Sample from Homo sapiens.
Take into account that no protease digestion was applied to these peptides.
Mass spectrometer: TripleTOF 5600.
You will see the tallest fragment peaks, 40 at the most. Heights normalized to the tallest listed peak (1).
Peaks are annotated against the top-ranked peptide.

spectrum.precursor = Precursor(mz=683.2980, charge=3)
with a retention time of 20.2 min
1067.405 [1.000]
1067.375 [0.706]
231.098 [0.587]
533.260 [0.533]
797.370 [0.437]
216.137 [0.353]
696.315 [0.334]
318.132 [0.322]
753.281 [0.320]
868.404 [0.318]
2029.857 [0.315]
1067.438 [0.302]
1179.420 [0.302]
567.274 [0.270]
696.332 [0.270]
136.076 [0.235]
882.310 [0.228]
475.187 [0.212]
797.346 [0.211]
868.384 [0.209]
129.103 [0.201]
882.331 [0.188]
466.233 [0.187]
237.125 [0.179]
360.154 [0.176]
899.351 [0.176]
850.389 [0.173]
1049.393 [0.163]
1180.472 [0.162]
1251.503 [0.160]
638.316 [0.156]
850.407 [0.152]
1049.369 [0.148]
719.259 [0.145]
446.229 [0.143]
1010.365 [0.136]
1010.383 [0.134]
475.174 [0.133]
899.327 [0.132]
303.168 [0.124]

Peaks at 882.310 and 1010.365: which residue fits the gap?
The residue mass of glutamine (Q) is 128.059, which matches the gap of 128.055.

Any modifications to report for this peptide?
No reportable modification.

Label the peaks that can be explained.
y2 at 231.098 | y3 at 318.132 | y4 at 446.229 | y5 at 533.260 | y6 at 696.315 | y7 at 797.370 | y8 at 868.404 | b6 at 753.281 | b7 at 882.310 | b8 at 1010.365 | b9 at 1067.405 | b10 at 1180.472 | b11 at 1251.503 | y8-H2O at 850.389 | b9-H2O at 1049.393 | int. SK at 216.137 | int. SKS at 303.168 | int. PFD at 360.154 | int. YSKS at 466.233 | int. PFDD at 475.187 | imm(Y) at 136.076

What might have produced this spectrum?
1. YPFDDDEQGLATYSKSPD (prob. 99%)

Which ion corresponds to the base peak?
The m/z 1067.405 peak is b9, meaning the first 9 residues (YPFDDDEQG), charge 1+.

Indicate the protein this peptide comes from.
Carboxypeptidase D (CPD, O75976), residues 679 to 696.